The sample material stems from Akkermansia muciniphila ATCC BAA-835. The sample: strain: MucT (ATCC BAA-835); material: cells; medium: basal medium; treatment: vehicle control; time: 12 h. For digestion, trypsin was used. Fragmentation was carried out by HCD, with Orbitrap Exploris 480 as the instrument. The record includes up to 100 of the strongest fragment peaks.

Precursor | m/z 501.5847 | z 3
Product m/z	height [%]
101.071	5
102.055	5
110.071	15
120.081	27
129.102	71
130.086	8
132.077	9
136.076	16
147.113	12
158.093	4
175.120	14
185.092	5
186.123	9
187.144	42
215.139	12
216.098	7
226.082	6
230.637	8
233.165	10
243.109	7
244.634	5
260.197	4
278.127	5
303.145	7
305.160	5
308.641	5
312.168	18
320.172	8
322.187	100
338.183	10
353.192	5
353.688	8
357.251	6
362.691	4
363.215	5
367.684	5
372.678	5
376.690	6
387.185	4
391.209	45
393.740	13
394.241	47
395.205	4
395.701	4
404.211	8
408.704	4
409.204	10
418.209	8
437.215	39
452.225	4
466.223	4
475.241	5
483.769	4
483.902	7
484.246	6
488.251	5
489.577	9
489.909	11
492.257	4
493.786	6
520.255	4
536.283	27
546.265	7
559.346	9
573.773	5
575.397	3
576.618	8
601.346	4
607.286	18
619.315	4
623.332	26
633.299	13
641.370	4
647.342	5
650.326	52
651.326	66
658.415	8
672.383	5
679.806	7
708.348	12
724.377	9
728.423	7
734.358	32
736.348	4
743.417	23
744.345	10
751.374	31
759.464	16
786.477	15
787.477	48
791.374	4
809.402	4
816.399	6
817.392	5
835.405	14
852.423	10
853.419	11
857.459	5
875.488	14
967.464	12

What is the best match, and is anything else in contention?
YRAPYTTNVDFR (confidence 99%)

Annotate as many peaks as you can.
175.120,y1
322.187,y2
437.215,y3
536.283,y4
650.326,y5
751.374,y6
852.423,y7
320.172,b2
391.209,b3
244.634,b4++
651.326,b5
376.690,b6++
853.419,b7
967.464,b8
158.093,y1-NH3
305.160,y2-NH3
633.299,y5-NH3
303.145,b2-NH3
734.358,b6-H2O
367.684,b6-H2O++
835.405,b7-H2O
418.209,b7-H2O++
363.215,a3
623.332,a5
216.098,internal-TN
120.081,F immonium
136.076,Y immonium
Further peaks fit a co-eluting peptide: KFELEPIK, charge 2, m/z 502.29; its peaks: y1 147.113, y2 260.197, y3 357.251, b5 647.342, y6 728.423, y7 875.488